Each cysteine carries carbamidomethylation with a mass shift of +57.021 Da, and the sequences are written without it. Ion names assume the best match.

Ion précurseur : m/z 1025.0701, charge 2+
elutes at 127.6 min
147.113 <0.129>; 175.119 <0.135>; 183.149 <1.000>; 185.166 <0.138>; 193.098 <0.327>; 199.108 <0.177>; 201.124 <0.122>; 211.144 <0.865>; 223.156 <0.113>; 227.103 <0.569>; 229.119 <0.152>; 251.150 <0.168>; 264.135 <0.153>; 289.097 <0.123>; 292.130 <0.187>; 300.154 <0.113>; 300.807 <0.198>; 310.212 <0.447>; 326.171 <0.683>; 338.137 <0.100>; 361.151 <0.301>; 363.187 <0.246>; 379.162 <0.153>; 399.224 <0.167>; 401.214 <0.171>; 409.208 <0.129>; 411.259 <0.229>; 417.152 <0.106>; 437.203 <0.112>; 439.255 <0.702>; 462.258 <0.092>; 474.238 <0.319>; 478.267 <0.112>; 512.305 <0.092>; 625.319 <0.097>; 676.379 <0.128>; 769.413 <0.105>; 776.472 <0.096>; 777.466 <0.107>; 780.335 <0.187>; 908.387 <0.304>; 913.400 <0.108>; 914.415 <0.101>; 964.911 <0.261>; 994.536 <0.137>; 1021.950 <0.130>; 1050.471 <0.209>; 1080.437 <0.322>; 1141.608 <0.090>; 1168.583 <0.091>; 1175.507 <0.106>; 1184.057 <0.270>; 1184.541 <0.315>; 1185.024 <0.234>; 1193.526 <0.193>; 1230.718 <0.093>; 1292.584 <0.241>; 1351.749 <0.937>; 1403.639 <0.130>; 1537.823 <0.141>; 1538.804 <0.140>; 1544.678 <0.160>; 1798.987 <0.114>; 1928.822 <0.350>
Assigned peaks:
y1+	175.119
a2+	185.166
b4+	399.224
y3+	401.214
b5+	512.305
y12++	676.379
y13++	769.413
y9+	994.536
y10+	1141.608
y12+	1351.749
y13+	1537.823
Suggested sequence: VLGELWPLFGGHLTKPER
Chance of being right: 0.90
Also possible: none close
Elemental formula: C97H149N25O24
Mass error: +2.4 ppm
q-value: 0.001
Protein: ATP-binding cassette sub-family D member 3 (Abcd3, P16970)
Residues: 485-502
Protein's organism: Rattus norvegicus
Order not shown by the fragments: V1-E4, P7-L8, G10-K15, P16-E17

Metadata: Species: Rattus norvegicus. Conditions of this sample: strain: Sprague-Dawley; material: liver; treatment: none (standard diet alone); dose: 0 mg/kg body weight; medium: standard diet; time: 12 weeks. Peptides were generated by digestion with trypsin. The instrument in this experiment was Q Exactive; ions were fragmented by HCD.